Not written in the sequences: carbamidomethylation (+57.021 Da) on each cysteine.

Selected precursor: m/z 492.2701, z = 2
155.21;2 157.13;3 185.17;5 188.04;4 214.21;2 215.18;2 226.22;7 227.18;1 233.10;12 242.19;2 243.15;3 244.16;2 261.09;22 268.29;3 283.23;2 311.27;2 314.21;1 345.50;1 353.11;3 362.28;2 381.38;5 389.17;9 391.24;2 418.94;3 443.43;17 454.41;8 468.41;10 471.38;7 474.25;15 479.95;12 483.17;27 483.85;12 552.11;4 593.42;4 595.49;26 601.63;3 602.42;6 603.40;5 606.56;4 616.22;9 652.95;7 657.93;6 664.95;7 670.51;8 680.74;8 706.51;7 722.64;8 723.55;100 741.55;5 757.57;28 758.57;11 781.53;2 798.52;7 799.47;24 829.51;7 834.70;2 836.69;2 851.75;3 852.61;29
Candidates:
* MEQVDLIK[Label:13C(6)15N(2)] (confidence 99%)
Elemental formula: C36[13C]6H74N8[15N]2O14S | Calculated monoisotopic mass: 982.5249 Da | Mass error: +0.8 ppm | Intensity explained: 47% | Bonds covered: 6 of 7 | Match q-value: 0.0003 | Protein: HTH-type transcriptional regulator MgrA (mgrA, P0C1S0) | Residues: 76-83 | Species: Staphylococcus aureus | Observed mass: 982.526 Da | Residues whose order the peaks leave open: V4-D5
Peak labels: 155.21 y(1), 233.10 a(2), 243.15 b(2)-H2O, 261.09 b(2), 268.29 y(2), 362.28 y(6)^2+, 381.38 y(3), 389.17 b(3), 483.17 precursor-H2O^2+, 595.49 y(5), 706.51 y(6)-NH3, 723.55 y(6), 829.51 b(7), 852.61 y(7)

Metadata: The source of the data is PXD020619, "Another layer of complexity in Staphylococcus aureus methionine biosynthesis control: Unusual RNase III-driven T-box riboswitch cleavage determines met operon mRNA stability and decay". Sample from Staphylococcus aureus subsp. aureus str. Newman. Conditions of this sample: strain: Newman; material: cells; medium: chemically defined medium without methionine; treatment: methionine addition after methionine deprivation; dose: 10 mM methionine. The protease here was trypsin. Low-resolution MS/MS; allow 0.5 m/z on fragment masses.